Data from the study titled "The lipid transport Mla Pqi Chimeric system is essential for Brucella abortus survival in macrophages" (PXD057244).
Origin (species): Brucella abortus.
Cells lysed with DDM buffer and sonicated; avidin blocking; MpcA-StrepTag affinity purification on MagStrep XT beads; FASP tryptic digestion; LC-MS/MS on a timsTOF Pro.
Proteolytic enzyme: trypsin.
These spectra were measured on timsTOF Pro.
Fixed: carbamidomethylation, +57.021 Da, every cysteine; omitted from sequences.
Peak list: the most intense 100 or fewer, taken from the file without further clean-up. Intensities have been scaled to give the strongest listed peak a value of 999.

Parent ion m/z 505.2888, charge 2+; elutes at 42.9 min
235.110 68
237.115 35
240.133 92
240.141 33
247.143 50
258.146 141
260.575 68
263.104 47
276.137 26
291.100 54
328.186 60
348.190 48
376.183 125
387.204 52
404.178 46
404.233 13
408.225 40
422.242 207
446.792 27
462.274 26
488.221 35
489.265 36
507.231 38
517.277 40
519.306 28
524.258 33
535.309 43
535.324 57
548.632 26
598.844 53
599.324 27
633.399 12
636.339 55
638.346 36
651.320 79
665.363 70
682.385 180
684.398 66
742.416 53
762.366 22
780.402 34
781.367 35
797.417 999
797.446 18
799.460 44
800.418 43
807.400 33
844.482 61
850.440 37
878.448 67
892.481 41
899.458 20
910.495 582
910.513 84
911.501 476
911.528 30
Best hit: VLDFLFQK
Match confidence: high, 99%
Chemical formula: C50H76N10O12; Calculated mass: 1008.5644 Da; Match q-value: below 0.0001; Protein: Putative binding protein BruAb2_0484 (BruAb2_0484, Q578M8); Protein's organism: Brucella abortus; Neutral mass: 1008.563 Da; Residues the ladder does not order: F6-K8
Peak annotations:
- y3 +FQK, 422.242
- y4 +L, 535.324
- y5 +F, 682.385
- y6 +D, 797.417
- y7 +L, 910.495
- b3 +VLD, 328.186
- y2-NH3, 258.146
- y5-NH3, 665.363
- y6-NH3, 780.402
- y7-H2O, 892.481
- internal DF, 263.104
- internal LDF, 376.183
- internal FLF, 408.225
- y7 isotope, 911.501